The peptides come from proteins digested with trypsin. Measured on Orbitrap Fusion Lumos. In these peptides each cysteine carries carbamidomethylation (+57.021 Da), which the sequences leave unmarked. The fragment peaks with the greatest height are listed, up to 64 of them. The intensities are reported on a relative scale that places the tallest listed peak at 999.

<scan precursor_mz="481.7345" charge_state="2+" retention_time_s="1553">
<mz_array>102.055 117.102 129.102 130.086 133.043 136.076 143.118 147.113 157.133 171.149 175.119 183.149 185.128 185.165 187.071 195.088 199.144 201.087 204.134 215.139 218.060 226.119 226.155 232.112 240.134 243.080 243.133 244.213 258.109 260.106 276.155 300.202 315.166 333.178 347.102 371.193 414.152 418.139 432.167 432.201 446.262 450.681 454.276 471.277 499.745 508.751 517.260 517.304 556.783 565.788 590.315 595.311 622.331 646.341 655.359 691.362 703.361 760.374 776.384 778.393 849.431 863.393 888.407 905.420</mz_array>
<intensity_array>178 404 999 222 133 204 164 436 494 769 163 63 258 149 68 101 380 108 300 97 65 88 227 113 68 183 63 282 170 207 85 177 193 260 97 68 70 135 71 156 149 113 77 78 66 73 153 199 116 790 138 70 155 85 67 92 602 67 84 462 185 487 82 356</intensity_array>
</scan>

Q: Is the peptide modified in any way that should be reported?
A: None.

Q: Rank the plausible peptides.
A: {"VCGEAIEGK": 0.99}

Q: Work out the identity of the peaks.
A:
  129.102 y1-H2O
  703.361 y7
  863.393 y8
  147.113 y1
  204.134 y2
  333.178 y3
  130.086 y1-NH3
  260.106 b2
  517.304 y5
  315.166 y3-H2O
  102.055 immonium E
  258.109 internal-GEA
  432.201 y8++
  446.262 y4
  418.139 internal-CGEA
  133.043 immonium C(cam)
  232.112 a2
  347.102 internal-CGE
  646.341 y6
  371.193 internal-GEAI